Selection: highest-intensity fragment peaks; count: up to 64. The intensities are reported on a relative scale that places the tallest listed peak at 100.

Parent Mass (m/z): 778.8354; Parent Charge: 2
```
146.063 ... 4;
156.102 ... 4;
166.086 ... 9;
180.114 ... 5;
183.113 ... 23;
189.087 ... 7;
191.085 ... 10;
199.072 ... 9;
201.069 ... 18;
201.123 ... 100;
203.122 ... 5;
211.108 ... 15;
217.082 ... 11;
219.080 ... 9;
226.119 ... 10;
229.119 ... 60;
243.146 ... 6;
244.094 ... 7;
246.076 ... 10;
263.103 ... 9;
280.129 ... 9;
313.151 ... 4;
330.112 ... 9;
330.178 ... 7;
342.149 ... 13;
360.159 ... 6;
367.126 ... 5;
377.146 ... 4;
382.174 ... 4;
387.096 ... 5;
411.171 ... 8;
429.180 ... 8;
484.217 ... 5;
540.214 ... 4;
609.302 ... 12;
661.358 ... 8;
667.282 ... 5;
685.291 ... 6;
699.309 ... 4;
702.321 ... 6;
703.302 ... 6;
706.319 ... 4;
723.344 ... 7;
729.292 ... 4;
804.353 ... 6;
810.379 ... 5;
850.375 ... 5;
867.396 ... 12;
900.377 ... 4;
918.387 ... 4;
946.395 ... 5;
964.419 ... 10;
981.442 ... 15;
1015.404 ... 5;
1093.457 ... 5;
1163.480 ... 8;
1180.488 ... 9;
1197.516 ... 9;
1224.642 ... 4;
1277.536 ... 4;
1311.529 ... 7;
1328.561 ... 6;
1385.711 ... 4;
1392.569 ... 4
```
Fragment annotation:
166.086  y1
189.087  SE-CO internal
191.085  MS-CO internal
199.072  SE-H2O internal
201.069  MS-H2O internal
201.123  a2
211.108  b2-H2O
217.082  SE internal
219.080  MS internal
229.119  b2
243.146  NK internal
244.094  EN internal
263.103  y2-NH3
280.129  y2
330.178  SNK internal
342.149  b3-H2O
360.159  b3
377.146  y3-NH3
429.180  b4-H2O
609.302  y5
706.319  y6-NH3
723.344  y6
729.292  b7-H2O
810.379  y7
850.375  y8-NH3
867.396  y8
964.419  y9-NH3
981.442  y9
1093.457  y10-NH3
1180.488  y11-NH3
1197.516  y11
1277.536  b12
1311.529  y12-NH3
1328.561  y12
Candidate: EVMSENGSNKSNNF
Reliability: almost certain, 99%
Mods: none
Chemical formula: C62H97N19O26S
Monoisotopic mass: 1555.6573 Da
Precursor error: -0.7 ppm
Cleavages seen: 9 of 13
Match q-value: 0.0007
Source protein: Synaptonemal complex protein 4 (syp-4, Q9N5K3)
Protein positions: 482-495
Neutral mass: 1555.656 Da
Order not shown by the fragments: E1-V2, S4-E5, K10-N12

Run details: Species: Caenorhabditis elegans. The sample: strain: syp-4::ha(ie29); gfp::cosa-1(meIs8); genotype: HA-tagged SYP-4, GFP-tagged COSA-1; material: meiotic nuclei from germline; time: young adult (48 hours after L1); medium: peptone-enriched nematode growth medium with E. coli OP50; treatment: bait: anti-HA antibody (SYP-4::HA); extract: anti-HA immunoprecipitation, in-gel digestion. Proteolysis was carried out with chymotrypsin.